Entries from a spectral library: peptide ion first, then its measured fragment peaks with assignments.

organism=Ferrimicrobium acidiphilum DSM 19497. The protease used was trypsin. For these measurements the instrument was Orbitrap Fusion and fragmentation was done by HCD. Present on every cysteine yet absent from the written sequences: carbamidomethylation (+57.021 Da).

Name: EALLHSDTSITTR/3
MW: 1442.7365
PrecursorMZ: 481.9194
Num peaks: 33
129.103 10
137.895 6
152.200 6
171.116 7
173.093 6 a2
173.382 18
175.119 9 y1
184.538 7
187.634 7
227.893 8
245.655 8 y4++
377.216 100 y3
446.866 8
451.219 8
459.720 9
490.300 43 y4
509.256 25 y9++
548.260 8
577.332 23 y5
622.839 8
633.325 10 b6-H2O
658.354 11
748.366 20 b7-H2O
831.406 10
849.421 22 b8-H2O
850.409 12
880.446 10 y8
900.427 13
901.413 11
918.429 33
936.442 16 b9-H2O
937.433 12
979.307 8
How sure: very high

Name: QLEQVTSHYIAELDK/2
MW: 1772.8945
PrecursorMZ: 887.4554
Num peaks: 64
147.112 5 y1
197.127 7
214.154 12 a2
224.139 4 b2-H2O
225.122 4 b2-NH3
242.149 8 b2
258.107 4 internal EQ
262.139 11 y2
353.180 4 b3-H2O
354.165 4 b3-NH3
371.193 10 b3
375.222 12 y3
481.239 5 b4-H2O
482.224 8 b4-NH3
499.249 5 b4
504.266 7 y4
534.760 3 b9-H2O++
575.303 14 y5
581.290 5 b5-NH3
598.320 3 b5
626.826 3 b11-H2O++
682.329 3
688.390 8 y6
691.345 7 b12-H2O++
693.851 5 y12-NH3++
702.361 3 y12++
758.379 5
766.884 14 y13++
802.374 4
805.400 5 b14-H2O++
823.423 5 y14++
851.451 11 y7
869.443 4
869.943 9
870.431 7
878.449 49 precursor-H2O++
878.946 100 precursor-NH3++
905.444 3 b8-H2O
906.432 3 b8-NH3
915.458 3
958.458 3
988.510 12 y8
1030.488 4
1068.506 3 b9-H2O
1069.502 8 b9-NH3
1075.541 19 y9
1086.523 3 b9
1158.567 4 y10-H2O
1176.591 46 y10
1182.584 7 b10-NH3
1199.618 5 b10
1253.623 6 b11-NH3
1271.651 4
1275.656 16 y11
1382.665 9 b12-NH3
1386.679 8 y12-NH3
1387.701 3
1399.682 5 b12
1403.715 14 y12
1495.745 4 b13-NH3
1512.773 3 b13
1514.729 3
1532.759 20 y13
1610.784 6 b14-NH3
How sure: very high

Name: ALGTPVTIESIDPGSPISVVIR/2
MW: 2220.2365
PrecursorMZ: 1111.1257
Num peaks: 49
157.133 2 a2
169.133 4 internal PV-CO
175.118 4 y1
185.128 2 b2
197.129 3 internal PV
215.139 2 internal TI
280.165 5 internal TPV-H2O
288.204 3 y2
291.589 2
298.177 6 internal TPV
343.197 4 b4
387.269 4 y3
411.261 3 internal PVTI
436.851 2
521.310 5 b6-H2O
539.319 4 b6
540.305 6 internal PVTIE
551.326 3
609.326 2
622.352 5 b7-H2O
627.326 2
640.363 4 b7
659.325 2
717.430 4
722.407 4
723.400 2
735.444 8 b8-H2O
753.452 2 b8
783.506 11 y7
855.445 9
864.479 3 b9-H2O
882.479 2 b9
927.575 3 y9
940.030 6 y18++
940.535 8 y18++ M+1
951.505 4 b10-H2O
1024.616 100 y10
1139.642 35 y11
1252.726 8 y12
1339.755 25 y13
1450.788 3 y14-H2O
1451.756 3 y14-NH3
1468.796 27 y14
1581.890 11 y15
1583.868 4
1682.929 16 y16
1683.396 2
1683.475 2
1879.045 11 y18
How sure: very high